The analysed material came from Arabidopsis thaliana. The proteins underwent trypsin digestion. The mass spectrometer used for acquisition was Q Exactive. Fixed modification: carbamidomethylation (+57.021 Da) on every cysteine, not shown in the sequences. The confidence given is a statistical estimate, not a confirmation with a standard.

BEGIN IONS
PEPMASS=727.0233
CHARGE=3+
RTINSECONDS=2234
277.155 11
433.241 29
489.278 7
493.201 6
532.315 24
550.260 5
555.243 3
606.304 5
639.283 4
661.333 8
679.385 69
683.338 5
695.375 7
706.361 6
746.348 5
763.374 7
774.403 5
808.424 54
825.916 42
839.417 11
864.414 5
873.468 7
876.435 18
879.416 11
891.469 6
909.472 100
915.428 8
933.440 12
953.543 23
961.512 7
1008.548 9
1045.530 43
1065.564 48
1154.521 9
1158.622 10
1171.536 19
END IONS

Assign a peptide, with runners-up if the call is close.
YIGVSNETSYGVTEFVNTAK, strong, 90%

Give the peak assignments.
b2 = 277.155 | b4 = 433.241 | y5 = 532.315 | y11-17^2 = 606.304 | y6 = 679.385 | b7-17 = 746.348 | b7 = 763.374 | y7 = 808.424 | b8 = 864.414 | y8-18 = 891.469 | y8 = 909.472 | b9-18 = 933.440 | y9 = 1008.548 | y10 = 1065.564 | b11-17 = 1154.521 | b11 = 1171.536

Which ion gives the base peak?
m/z 909.472 is labelled y8, which refers to the last 8 residues (TEFVNTAK), charge 1+.

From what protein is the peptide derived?
F19P19.12 protein (F19P19.12, P93818), residues 272 to 291 (other genes whose proteins hold it: 1).

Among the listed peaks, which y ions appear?
y5, y6, y7, y8, y9 and y10.